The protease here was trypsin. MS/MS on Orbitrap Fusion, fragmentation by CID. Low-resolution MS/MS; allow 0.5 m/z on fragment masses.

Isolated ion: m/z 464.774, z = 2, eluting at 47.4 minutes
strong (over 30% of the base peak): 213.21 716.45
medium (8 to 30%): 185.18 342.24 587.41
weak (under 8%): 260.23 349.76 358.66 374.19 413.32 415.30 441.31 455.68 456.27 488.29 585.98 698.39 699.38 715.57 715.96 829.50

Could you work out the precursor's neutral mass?
By the relation M = (m/z − 1.00728) × 2, M is 927.533 Da.

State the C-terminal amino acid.
Lysine, K.

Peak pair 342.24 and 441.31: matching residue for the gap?
Difference 99.07, in line with valine (V) (residue mass 99.07).

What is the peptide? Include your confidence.
VLEVNNLK - 99%

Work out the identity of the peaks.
[(260.23, "y(2)"), (488.29, "y(4)"), (587.41, "y(5)"), (716.45, "y(6)"), (829.50, "y(7)"), (415.30, "y(7)++"), (213.21, "b(2)"), (342.24, "b(3)"), (441.31, "b(4)"), (698.39, "y(6)-H2O"), (185.18, "a(2)"), (455.68, "p-H2O++")]

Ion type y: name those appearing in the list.
y2, y4, y5, y6 and y7.

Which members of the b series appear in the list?
b2, b3 and b4.

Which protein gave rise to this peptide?
V-type proton ATPase subunit C (AB1Y20_008614, A0AB34ITP9), residues 134 to 141.